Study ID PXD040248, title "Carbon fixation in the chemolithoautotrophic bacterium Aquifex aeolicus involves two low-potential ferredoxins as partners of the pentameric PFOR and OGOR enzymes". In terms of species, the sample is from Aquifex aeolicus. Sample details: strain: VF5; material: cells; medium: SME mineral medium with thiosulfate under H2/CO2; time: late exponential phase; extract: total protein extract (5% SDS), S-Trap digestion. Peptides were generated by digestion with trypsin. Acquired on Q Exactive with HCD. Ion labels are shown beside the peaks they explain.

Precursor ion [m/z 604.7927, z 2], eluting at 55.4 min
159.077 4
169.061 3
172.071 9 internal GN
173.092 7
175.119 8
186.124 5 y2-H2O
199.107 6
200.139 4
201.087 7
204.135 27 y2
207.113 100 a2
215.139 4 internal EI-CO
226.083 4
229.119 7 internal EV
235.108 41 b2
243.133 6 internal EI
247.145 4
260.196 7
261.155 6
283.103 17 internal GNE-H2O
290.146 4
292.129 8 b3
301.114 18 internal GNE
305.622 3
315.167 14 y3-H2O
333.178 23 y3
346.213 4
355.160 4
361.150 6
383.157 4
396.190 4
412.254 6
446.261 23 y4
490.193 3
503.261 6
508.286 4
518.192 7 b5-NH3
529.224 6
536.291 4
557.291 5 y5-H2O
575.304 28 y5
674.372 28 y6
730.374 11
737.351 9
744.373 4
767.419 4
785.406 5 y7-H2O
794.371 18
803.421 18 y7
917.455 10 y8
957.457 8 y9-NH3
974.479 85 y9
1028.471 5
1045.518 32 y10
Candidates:
1. YAGNEVEIEGK (prob. 0.99)
Precursor error: -1.0 ppm | Backbone bonds with an ion: 9 of 10 | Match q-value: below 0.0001